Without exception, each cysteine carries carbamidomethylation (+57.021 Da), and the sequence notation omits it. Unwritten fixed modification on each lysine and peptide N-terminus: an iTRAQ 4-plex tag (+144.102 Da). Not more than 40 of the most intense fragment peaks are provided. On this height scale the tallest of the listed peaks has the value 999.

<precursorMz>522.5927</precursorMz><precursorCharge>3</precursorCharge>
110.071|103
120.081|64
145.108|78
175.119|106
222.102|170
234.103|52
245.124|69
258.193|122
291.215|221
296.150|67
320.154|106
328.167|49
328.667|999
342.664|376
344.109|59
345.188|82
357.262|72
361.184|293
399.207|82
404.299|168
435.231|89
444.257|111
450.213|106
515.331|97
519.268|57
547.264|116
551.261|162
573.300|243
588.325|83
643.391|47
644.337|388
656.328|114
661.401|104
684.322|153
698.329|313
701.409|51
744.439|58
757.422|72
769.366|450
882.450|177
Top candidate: TDWHLAFTGMSR
Estimated confidence: high, 99%
Mods: only the fixed ones
Elemental formula: C67[13C]3H104N19[15N]O19S
Intensity explained: 45%
Backbone bonds with an ion: 8 of 11
Protein: Protein PRRC1 (Prrc1, Q3UPH1)
Assignments:
immonium H: 110.07
immonium F: 120.08
intact tag: 145.11
y1: 175.12
y2-NH3: 245.12
b4^2: 342.66
b2: 361.18
b5^2: 399.21
y4: 450.21
a3: 519.27
b3: 547.26
y5: 551.26
a4: 656.33
b4: 684.32
y6: 698.33
y7: 769.37
y8: 882.45

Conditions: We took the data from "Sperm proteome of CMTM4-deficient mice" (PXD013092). Source organism: Mus musculus. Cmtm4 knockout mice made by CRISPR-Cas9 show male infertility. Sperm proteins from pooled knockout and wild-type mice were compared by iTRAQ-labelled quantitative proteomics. Conditions of this sample: material: sperm; itraq mix: Cmtm4 knockout and wild type. Proteins were proteolysed with trypsin. For these measurements the instrument was Q Exactive.